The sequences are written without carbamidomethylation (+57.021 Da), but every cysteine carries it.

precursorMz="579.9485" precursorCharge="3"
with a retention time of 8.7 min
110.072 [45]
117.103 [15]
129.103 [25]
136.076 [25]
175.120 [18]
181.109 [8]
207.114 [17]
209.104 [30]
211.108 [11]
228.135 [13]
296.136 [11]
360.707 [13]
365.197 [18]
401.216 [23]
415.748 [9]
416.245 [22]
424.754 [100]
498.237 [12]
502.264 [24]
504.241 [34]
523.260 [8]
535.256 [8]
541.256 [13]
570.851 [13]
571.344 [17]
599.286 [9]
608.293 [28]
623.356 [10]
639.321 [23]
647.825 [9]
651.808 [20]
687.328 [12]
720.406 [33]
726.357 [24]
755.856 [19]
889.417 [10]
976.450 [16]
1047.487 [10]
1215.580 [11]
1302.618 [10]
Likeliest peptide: VQHASPAASYSHTPER (confident, 99%)
Modified residues: none; Formula: C74H112N24O25; Bonds covered: 12 of 15; From protein: Intestinal-type alkaline phosphatase isoform X1 (alpi.2, A0AC58IF05); Position in protein: 182-197; Species: Danio rerio
Marked peaks: 110.072 is imm. H | 136.076 is imm. Y | 175.120 is y1+ | 181.109 is internal-HA-CO | 209.104 is internal-HA | 211.108 is b2-NH3+ | 228.135 is b2+ | 296.136 is internal-HAS | 365.197 is b3+ | 401.216 is y3+ | 498.237 is b10-NH3++ | 502.264 is y4+ | 504.241 is y14+++ | 523.260 is b5+ | 541.256 is b11-H2O++ | 599.286 is y11-H2O++ | 608.293 is y11++ | 639.321 is y5+ | 651.808 is y12++ | 687.328 is y13++ | 726.357 is y6+ | 755.856 is y14++ | 889.417 is y7+ | 976.450 is y8+ | 1047.487 is y9+ | 1215.580 is y11+ | 1302.618 is y12+

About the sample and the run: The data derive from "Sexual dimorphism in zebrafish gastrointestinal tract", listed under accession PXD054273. The sample is from Danio rerio. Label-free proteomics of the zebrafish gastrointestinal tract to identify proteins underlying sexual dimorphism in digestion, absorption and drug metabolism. Sample conditions: material: gastrointestinal tract. Digestion: trypsin. Note that the data were acquired on Q Exactive HF with HCD fragmentation.